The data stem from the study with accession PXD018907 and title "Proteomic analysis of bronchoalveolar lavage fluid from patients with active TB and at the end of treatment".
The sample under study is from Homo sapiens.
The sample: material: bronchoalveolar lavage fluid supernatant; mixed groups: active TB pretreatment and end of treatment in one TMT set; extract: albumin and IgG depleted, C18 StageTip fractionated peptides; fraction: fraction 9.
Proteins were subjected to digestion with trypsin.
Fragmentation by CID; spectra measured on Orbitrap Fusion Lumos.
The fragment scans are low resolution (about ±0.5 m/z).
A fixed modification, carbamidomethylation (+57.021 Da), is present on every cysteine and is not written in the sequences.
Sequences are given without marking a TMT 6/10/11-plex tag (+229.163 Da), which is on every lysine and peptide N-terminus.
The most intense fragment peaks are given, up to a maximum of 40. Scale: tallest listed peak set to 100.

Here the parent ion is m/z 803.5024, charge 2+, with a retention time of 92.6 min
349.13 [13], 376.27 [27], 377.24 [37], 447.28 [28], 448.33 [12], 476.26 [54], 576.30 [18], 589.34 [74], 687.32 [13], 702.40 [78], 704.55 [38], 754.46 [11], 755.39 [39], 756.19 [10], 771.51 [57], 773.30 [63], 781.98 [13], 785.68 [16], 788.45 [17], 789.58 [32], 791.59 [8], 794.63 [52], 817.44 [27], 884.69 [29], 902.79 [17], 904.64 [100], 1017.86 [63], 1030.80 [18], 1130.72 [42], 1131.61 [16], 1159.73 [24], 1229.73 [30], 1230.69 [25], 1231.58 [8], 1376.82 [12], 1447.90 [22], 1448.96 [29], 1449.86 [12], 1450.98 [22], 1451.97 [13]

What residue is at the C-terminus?
Lysine, i.e. K.

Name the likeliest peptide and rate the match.
FVLISLQEAK
Certainty: high
Lower-ranked matches: none close

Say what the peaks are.
904.64: y6; 702.40: b4; 589.34: b3; 1017.86: y7; 771.51: b5-H2O; 476.26: b2; 794.63: precursor-H2O++; 1130.72: y8; 704.55: y4; 377.24: b1; 789.58: b5; 1229.73: y9; 884.69: b6-H2O; 447.28: y2; 376.27: y1; 817.44: y5; 1159.73: b8; 576.30: y3; 1131.61: y8 13C; 349.13: a1; 687.32: y4-NH3

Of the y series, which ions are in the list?
y1, y2, y3, y4, y5, y6, y7, y8 and y9.